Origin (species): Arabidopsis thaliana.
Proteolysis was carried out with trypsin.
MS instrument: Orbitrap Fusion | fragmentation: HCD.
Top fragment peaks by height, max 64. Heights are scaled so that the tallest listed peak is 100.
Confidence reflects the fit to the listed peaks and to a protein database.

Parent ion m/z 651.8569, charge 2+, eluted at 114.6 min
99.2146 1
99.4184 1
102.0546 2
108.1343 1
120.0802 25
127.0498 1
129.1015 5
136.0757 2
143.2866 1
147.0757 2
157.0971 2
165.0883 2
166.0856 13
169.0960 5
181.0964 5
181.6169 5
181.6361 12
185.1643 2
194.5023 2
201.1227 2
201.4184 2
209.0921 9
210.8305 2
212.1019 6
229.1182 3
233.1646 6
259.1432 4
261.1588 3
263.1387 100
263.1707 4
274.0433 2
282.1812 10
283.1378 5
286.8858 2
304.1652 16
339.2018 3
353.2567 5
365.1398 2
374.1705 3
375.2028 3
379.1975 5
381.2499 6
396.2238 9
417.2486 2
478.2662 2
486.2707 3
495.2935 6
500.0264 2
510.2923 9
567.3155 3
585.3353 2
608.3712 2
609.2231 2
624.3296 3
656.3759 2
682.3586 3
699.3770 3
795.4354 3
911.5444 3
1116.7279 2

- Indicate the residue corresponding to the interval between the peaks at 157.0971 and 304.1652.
  The match is phenylalanine (F): gap 147.0681, residue mass 147.0684.

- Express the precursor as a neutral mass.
  Mass (neutral) 1301.699 Da, computed as (m/z − 1.00728) × 2.

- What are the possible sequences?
  GVFINPALVEPF
Confidence: high, 99%
Competing matches: -

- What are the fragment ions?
  y2 = 263.1387 | imm(F) = 120.0802 | b3 = 304.1652 | y1 = 166.0856 | int PAL = 282.1812 | int INPA = 396.2238 | int PALVE = 510.2923 | int FI-CO = 233.1646 | int PALV = 381.2499 | int NP = 212.1019 | a2 = 129.1015 | int NPA = 283.1378 | int PA = 169.0960 | b7-NH3 = 682.3586 | b7 = 699.3770 | int FIN = 375.2028 | b8-NH3 = 795.4354 | int FI = 261.1588 | int VE = 229.1182 | y3-H2O = 374.1705 | b4 = 417.2486 | b2 = 157.0971 | int VE-CO = 201.1227 | imm(E) = 102.0546

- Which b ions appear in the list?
  b2, b3, b4 and b7.

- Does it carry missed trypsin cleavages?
  No missed cleavages.

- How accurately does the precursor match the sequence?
  The calculated value is m/z 651.8583, and the resulting error is -2.1 ppm.

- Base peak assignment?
  That peak, m/z 263.1387, is y2: the last 2 residues (PF), charge 1+.